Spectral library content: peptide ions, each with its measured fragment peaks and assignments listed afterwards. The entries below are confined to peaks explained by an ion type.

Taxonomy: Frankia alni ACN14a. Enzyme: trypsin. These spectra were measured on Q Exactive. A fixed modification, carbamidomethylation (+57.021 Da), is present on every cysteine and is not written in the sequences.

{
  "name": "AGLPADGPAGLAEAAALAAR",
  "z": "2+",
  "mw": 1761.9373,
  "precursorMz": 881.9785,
  "ions": [[141.102, 12, "internal PA-CO"], [157.134, 5, "internal LA-CO"], [169.097, 18, "internal PA"], [175.119, 21, "y1"], [185.129, 8, "internal LA"], [226.119, 8, "internal GPA"], [242.150, 9, "b3"], [246.156, 8, "y2"], [284.124, 54, "internal PAD"], [311.208, 5, "a4"], [317.193, 13, "y3"], [339.204, 7, "b4"], [341.146, 19, "internal PADG"], [382.246, 7, "a5"], [410.243, 5, "b5"], [430.280, 7, "y4"], [501.315, 11, "y5"], [509.234, 8, "internal PADGPA"], [525.267, 5, "b6"], [554.294, 9, "a7"], [572.354, 12, "y6"], [582.285, 7, "b7"], [591.339, 8, "y13^2"], [643.390, 20, "y7"], [679.341, 8, "b8"], [752.400, 17, "y17-H2O^2"], [761.405, 100, "y17^2"], [772.434, 23, "y8"], [817.947, 6, "y18^2"], [843.469, 60, "y9"], [956.555, 21, "y10"], [1013.575, 47, "y11"], [1084.609, 8, "y12"], [1181.665, 50, "y13"], [1238.686, 61, "y14"], [1353.713, 29, "y15"], [1424.750, 13, "y16"], [1521.806, 13, "y17"]]
}
Match confidence: 99%